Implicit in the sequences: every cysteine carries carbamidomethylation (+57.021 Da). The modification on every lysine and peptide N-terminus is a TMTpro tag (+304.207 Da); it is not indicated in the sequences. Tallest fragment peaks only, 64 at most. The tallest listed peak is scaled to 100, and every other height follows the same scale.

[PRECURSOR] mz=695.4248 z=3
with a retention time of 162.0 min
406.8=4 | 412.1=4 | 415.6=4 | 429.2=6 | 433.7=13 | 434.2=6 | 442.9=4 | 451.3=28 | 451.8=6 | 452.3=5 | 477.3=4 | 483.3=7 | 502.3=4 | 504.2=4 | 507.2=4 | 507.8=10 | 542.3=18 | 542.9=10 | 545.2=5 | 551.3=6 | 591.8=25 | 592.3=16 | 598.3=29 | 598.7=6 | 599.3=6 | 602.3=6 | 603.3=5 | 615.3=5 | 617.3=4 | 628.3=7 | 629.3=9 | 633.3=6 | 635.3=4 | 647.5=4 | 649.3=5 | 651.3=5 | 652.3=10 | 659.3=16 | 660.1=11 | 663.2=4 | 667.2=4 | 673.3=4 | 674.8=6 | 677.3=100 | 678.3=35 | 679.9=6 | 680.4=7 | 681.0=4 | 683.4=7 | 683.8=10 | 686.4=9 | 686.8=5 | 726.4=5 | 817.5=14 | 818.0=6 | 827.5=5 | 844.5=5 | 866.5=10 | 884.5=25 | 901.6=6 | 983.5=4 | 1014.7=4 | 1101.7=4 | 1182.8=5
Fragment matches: 451.3 (y1), 598.3 (y2), 726.4 (y3), 827.5 (y4), 884.5 (y5), 983.5 (y6), 592.3 (y8^2), 901.6 (b6), 1014.7 (b7), 507.8 (b7^2), 1101.7 (b8), 629.3 (b10^2), 817.5 (b13^2), 866.5 (y5-H2O), 542.3 (b8-H2O^2)
Possible peptides:
1. LIVSLALSVGTQM(ox)K (99%)
PTMs: oxidation on M13 | Formula: C81[13C]14H168N18[15N]4O26S | Theoretical neutral mass: 2083.2572 Da | Explained intensity: 30% | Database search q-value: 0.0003 | Source protein: WASH complex subunit 4 (WASHC4, Q2M389) | Species: Homo sapiens | Measured neutral mass: 2083.253 Da

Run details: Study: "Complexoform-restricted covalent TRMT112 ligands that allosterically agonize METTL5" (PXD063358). In terms of species, the sample is from Homo sapiens. Sample conditions: strain: Ramos; material: cells; extract: streptavidin enrichment of probe-labelled proteins (protein-directed ABPP); method: TMT multiplex, MS3, Orbitrap; multiplexed conditions: DMSO or competitors FWG-1A, FWG-1B, FWG-2A, FWG-2B (50 µM, 3 h) followed by alkyne probes FWG-3A, FWG-3B, FWG-4A, FWG-4B (10 µM, 1 h); fraction: 03. Enzyme: trypsin. Fragmentation technique: CID. Fragment masses are of low resolution, good to about 0.5 m/z.